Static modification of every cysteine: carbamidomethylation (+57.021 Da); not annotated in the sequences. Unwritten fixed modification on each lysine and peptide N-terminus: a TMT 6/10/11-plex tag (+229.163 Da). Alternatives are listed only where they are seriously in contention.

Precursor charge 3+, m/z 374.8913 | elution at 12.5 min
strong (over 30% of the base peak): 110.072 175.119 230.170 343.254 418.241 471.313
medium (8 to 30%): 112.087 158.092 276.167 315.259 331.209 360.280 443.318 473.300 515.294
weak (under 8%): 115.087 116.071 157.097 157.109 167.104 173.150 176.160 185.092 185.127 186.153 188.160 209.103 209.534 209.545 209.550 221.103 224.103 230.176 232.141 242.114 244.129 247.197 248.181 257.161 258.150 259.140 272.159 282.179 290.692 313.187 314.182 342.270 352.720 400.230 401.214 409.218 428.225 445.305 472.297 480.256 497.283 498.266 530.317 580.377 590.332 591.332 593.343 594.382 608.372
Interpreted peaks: y1 +R 175.12, y3 +GV 331.21, y4 +S 418.24, y5 +P 515.29, y5²⁺ 258.15, b1 +L 343.25, b2 +Q 471.31, b3 +H 608.37, y1-H2O 157.11, y1-NH3 158.09, y2-NH3 257.16, y3-NH3 314.18, y4-H2O 400.23, y4-NH3 401.21, y5-H2O 497.28, y5-NH3 498.27, a1 315.26, a2 443.32, a3 580.38, internal-GV 157.10, internal-PS 185.09, internal-PSG-H2O 224.10, internal-PSG 242.11, internal-SGV 244.13, imm H 110.07, imm R-NH3 112.09, intact tag 230.17
What it could be:
1. LQHPSGVR, probability 0.99
Elemental formula: C46[13C]4H84N15[15N]O13
Monoisotopic mass: 1121.6508 Da
Share of listed intensity explained: 76%
Cleavages seen: 6 of 7
From protein: OTU domain-containing protein 4 (OTUD4, Q01804)
Protein positions: 381-388
Organism: Homo sapiens
Neutral mass: 1121.652 Da

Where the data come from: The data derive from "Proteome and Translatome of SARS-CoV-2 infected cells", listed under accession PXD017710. Source species: Homo sapiens. Conditions of this sample: run type: fraction series; material: cells; fraction: 8. Proteins were digested with trypsin. Setup: Q Exactive HF, HCD.